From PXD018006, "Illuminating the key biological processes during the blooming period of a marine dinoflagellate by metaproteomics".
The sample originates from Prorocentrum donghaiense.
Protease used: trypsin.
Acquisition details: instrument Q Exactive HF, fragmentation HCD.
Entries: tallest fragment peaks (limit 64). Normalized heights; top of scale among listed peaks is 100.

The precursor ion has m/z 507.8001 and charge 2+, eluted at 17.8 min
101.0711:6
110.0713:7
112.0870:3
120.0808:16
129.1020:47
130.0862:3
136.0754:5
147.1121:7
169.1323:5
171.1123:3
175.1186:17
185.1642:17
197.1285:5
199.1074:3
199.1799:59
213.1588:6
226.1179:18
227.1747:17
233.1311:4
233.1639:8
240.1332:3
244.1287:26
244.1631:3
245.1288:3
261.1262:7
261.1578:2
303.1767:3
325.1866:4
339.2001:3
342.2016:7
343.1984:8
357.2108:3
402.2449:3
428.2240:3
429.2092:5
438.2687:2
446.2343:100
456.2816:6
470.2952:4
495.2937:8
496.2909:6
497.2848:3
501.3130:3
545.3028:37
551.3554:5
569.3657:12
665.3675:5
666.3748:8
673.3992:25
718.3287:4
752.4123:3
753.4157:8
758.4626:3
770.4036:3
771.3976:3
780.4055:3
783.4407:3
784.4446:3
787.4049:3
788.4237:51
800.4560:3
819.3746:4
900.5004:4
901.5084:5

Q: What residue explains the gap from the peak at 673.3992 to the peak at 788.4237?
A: Here the gap is 115.0245, a match for aspartate (D) with its residue mass of 115.0269.

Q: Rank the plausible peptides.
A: LLDKVPSSR
Match probability: 99%

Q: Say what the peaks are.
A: 175.1186 y1+ | 446.2343 y4+ | 545.3028 y5+ | 673.3992 y6+ | 788.4237 y7+ | 901.5084 y8+ | 227.1747 b2+ | 342.2016 b3+ | 470.2952 b4+ | 569.3657 b5+ | 428.2240 y4-H2O+ | 429.2092 y4-NH3+ | 771.3976 y7-NH3+ | 551.3554 b5-H2O+ | 199.1799 a2+ | 169.1323 internal VP-CO | 197.1285 internal VP | 244.1287 internal DK | 343.1984 internal DKV | 357.2108 internal LDK | 456.2816 internal LDKV | 112.0870 imm R-NH3

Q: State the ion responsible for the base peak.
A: m/z 446.2343 corresponds to y4+, i.e. the last 4 residues (PSSR), charge 1+.

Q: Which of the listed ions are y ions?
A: y1, y4, y5, y6, y7 and y8.

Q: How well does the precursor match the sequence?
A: Theoretical m/z = 507.8007, thus error = -1.3 ppm.